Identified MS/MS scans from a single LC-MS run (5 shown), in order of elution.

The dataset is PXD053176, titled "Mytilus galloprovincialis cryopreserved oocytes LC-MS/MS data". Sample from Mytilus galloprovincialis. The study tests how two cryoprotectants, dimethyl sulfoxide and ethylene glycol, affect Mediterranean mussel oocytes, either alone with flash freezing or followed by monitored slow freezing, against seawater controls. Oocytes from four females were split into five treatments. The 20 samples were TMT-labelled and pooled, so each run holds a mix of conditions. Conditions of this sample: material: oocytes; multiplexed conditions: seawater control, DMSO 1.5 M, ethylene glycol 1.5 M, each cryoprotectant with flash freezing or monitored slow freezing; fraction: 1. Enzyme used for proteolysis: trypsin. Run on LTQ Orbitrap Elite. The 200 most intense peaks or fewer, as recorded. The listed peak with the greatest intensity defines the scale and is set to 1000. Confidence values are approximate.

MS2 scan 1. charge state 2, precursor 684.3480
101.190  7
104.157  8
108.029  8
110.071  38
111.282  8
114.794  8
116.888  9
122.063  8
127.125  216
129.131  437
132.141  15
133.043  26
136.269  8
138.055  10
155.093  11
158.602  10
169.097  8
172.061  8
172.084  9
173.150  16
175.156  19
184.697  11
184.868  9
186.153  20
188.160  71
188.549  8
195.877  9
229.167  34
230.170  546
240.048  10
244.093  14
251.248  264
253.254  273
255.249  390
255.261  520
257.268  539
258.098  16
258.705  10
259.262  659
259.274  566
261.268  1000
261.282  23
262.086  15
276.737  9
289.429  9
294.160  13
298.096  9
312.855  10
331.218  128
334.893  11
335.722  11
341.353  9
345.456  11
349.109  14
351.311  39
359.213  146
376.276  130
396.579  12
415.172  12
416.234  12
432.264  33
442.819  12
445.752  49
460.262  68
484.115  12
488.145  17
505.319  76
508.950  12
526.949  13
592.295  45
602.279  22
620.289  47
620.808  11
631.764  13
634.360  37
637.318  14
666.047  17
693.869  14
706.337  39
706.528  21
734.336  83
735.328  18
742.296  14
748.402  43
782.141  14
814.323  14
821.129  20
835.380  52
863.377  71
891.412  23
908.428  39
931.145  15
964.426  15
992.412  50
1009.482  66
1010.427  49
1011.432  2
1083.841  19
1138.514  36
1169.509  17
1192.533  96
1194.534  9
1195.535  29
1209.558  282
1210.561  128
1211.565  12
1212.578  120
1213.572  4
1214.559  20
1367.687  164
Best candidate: (+229.16)-ETC(+57.02)NEEK(+229.16)
Chance of being right: 90%
Lower-ranked matches: none in contention
Fragment annotation: 127.125 (reporter ion), 129.131 (reporter ion), 133.043 (imm(C(cam))), 230.170 (intact tag), 331.218 (a1+), 359.213 (b1+), 376.276 (y1+), 432.264 (a2+), 460.262 (b2+), 505.319 (y2+), 592.295 (a3+), 602.279 (b3-H2O+), 620.289 (b3+), 634.360 (y3+), 706.337 (a4+), 734.336 (b4+), 748.402 (y4+), 835.380 (a5+), 863.377 (b5+), 891.412 (y5-NH3+), 908.428 (y5+), 964.426 (a6+), 992.412 (b6+), 1009.482 (y6+), 1367.687 (prec+)

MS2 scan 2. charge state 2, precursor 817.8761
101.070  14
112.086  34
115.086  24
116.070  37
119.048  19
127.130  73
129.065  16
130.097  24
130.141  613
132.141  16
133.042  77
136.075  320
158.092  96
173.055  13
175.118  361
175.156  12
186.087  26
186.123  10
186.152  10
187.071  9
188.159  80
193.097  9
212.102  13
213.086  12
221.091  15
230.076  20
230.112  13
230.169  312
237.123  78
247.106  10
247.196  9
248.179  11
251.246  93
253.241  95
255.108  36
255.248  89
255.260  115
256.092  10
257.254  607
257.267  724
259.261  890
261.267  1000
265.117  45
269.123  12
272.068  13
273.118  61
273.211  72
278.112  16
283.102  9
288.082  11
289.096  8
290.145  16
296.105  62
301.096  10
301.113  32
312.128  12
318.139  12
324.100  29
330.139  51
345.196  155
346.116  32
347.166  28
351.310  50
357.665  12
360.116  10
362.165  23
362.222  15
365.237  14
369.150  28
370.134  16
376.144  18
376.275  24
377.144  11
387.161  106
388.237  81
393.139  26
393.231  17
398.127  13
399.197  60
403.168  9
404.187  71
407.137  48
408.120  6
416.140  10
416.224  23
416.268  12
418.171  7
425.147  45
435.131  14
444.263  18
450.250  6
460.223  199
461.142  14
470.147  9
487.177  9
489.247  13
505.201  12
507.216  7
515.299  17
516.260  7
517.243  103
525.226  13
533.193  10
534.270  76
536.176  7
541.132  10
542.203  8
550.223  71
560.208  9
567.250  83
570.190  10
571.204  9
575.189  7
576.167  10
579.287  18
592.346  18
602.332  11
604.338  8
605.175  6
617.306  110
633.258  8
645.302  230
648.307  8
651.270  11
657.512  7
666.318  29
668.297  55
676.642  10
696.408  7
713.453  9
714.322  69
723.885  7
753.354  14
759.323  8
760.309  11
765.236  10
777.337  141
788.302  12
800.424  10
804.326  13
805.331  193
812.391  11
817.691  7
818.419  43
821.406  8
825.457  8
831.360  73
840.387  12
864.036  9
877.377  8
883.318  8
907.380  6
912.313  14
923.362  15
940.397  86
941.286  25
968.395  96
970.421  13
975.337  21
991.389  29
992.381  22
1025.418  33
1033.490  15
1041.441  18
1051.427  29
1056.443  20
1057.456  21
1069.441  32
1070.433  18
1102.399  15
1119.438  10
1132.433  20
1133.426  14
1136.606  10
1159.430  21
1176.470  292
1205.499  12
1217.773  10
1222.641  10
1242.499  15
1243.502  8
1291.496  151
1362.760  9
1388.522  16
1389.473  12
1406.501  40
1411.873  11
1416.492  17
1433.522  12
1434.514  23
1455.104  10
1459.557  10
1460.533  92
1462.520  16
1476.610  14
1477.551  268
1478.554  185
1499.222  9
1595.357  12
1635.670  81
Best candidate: (+229.16)-YGESSSESYPGSR
Chance of being right: 90%
Lower-ranked matches: none in contention
Fragment annotation: 112.086 (imm(R-NH3)), 127.130 (reporter ion), 130.141 (reporter ion), 136.075 (imm(Y)), 158.092 (y1-NH3+), 175.118 (y1+), 365.237 (a1+), 393.231 (b1+), 399.197 (y4-NH3+), 416.224 (y4+), 450.250 (b2+), 579.287 (b3+), 648.307 (b4-H2O+), 666.318 (b4+), 753.354 (b5+), 777.337 (y7-H2O+), 812.391 (a6+), 840.387 (b6+), 1056.443 (y10+), 1242.499 (y12+), 1243.502 (y12+ isotope)

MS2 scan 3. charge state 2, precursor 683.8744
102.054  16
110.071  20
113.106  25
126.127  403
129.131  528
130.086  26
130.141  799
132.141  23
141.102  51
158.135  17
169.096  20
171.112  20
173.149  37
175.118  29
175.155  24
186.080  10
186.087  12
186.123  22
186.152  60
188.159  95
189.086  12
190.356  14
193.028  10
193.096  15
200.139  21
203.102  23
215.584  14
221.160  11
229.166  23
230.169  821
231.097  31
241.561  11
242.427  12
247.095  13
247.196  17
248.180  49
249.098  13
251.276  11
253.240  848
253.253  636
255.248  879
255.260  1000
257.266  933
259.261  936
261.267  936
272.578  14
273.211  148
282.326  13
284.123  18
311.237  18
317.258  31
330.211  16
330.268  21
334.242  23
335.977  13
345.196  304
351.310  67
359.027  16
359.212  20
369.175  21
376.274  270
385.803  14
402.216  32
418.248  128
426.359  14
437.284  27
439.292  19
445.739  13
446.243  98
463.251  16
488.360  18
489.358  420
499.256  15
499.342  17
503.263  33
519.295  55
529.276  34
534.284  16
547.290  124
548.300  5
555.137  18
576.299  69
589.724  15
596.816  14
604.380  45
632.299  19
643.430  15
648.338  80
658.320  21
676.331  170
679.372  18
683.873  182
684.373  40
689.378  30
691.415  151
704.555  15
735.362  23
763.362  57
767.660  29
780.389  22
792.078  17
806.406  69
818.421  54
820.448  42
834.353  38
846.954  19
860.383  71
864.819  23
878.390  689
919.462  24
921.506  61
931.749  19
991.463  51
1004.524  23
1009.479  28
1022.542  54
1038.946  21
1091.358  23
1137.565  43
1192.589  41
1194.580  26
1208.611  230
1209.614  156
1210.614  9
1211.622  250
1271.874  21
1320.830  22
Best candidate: (+229.16)-DTTESDIK(+229.16)
Chance of being right: 99%
Lower-ranked matches: none in contention
Fragment annotation: 102.054 (imm(E)), 126.127 (reporter ion), 129.131 (reporter ion), 130.141 (reporter ion), 230.169 (intact tag), 345.196 (b1+), 376.274 (y1+), 402.216 (y5-NH3++), 418.248 (a2+), 446.243 (b2+), 489.358 (y2+), 503.263 (y7-NH3++), 519.295 (a3+), 529.276 (b3-H2O+), 547.290 (b3+), 604.380 (y3+), 648.338 (a4+), 658.320 (b4-H2O+), 676.331 (b4+), 683.873 (prec++), 684.373 (prec++ isotope), 691.415 (y4+), 763.362 (b5+), 820.448 (y5+), 860.383 (b6-H2O+), 878.390 (b6+), 921.506 (y6+), 991.463 (b7+), 1022.542 (y7+)

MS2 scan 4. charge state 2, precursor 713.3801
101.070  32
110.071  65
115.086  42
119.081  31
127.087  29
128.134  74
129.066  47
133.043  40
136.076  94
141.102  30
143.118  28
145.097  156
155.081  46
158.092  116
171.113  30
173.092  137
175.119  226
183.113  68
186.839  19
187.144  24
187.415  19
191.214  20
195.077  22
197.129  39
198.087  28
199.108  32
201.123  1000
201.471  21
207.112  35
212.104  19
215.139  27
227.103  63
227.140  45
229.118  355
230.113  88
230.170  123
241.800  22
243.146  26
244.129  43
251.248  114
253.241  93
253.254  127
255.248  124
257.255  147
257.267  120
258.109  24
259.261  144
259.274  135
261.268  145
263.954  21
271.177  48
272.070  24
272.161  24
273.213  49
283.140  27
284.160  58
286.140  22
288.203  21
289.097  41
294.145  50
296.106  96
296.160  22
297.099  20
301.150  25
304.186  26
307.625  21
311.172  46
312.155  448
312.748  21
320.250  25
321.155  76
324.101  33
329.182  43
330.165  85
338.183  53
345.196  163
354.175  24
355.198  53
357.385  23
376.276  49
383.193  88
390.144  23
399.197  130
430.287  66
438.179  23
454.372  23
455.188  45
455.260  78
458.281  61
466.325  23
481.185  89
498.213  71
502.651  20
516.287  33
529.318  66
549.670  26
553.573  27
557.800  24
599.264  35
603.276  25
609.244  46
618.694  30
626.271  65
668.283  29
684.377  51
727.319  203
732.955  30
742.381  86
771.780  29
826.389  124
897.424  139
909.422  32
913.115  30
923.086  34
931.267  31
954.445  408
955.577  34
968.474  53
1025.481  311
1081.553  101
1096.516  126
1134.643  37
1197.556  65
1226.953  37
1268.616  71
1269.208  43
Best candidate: (+229.16)-DIPEPENNLR
Chance of being right: 90%
Lower-ranked matches: none in contention
Fragment annotation: 128.134 (reporter ion), 158.092 (y1-NH3+), 175.119 (y1+), 230.170 (intact tag), 271.177 (y2-NH3+), 288.203 (y2+), 345.196 (b1+), 430.287 (a2+), 458.281 (b2+), 516.287 (y4+), 684.377 (b4+), 742.381 (y6+), 968.474 (y8+), 1081.553 (y9+)

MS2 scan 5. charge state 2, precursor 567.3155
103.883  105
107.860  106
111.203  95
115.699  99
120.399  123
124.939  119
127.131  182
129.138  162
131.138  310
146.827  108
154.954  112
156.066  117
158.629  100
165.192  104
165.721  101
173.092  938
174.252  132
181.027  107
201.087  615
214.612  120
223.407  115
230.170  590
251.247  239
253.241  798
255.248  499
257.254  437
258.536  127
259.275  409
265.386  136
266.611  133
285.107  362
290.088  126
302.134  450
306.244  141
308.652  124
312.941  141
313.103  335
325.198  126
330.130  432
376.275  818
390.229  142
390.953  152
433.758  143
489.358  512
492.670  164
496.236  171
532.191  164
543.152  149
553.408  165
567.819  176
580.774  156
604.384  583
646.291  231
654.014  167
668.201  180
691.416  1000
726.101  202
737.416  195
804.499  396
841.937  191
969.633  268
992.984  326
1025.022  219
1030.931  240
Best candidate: (+42.01)-TADIEVSK(+229.16)
Chance of being right: 90%
Lower-ranked matches: none in contention
Fragment annotation: 127.131 (reporter ion), 129.138 (reporter ion), 131.138 (reporter ion), 230.170 (intact tag), 302.134 (a3+), 330.130 (b3+), 376.275 (y1+), 691.416 (y4+), 804.499 (y5+)